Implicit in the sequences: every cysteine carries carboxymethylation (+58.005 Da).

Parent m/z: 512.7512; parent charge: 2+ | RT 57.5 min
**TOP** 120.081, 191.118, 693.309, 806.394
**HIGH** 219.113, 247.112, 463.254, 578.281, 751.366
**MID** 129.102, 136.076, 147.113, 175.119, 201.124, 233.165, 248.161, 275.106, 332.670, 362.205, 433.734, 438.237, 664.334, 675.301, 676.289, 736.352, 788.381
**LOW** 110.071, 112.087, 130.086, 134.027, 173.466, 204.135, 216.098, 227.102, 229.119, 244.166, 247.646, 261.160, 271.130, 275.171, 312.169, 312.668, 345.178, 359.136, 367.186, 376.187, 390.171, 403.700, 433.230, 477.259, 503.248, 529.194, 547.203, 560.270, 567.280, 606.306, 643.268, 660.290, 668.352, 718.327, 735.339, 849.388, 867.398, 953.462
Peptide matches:
1. AFLDDTNTK	99%
Modifications: none | Calculated mass: 1023.4873 Da | Precursor error: +0.5 ppm | Cleavages seen: 8 of 8 | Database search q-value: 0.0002 | Source protein: Dedicator of cytokinesis protein 9 (DOCK9, Q9BZ29) | Protein's organism: Homo sapiens | Precursor neutral mass: 1023.488 Da | Stretches of unproven order: none
Fragment ions: imm. F 120.081 | y1-18 129.102 | y1-17 130.086 | y1 147.113 | a2 191.118 | internal LD-28 201.124 | internal TN 216.098 | b2 219.113 | internal LD 229.119 | internal FL-28 233.165 | y2 248.161 | internal FL 261.160 | y3-17 345.178 | y3 362.205 | internal FLD 376.187 | y7^2 403.700 | y4 463.254 | y5-18 560.270 | y5 578.281 | y6-18 675.301 | y6-17 676.289 | y6 693.309 | y7-18 788.381 | y7 806.394 | y8 953.462
Probable second peptide in the scan: CLSPEYAGK, 2+, precursor 513.23. Ions: y2 204.135 | b2 275.106 | y3 275.171 | y4 438.237 | y5 567.280 | y6 664.334 | y7 751.366

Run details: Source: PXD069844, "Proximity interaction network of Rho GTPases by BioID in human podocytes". Organism of origin: Homo sapiens. Proteolysis was carried out with trypsin. Instrument for these spectra: Orbitrap Fusion.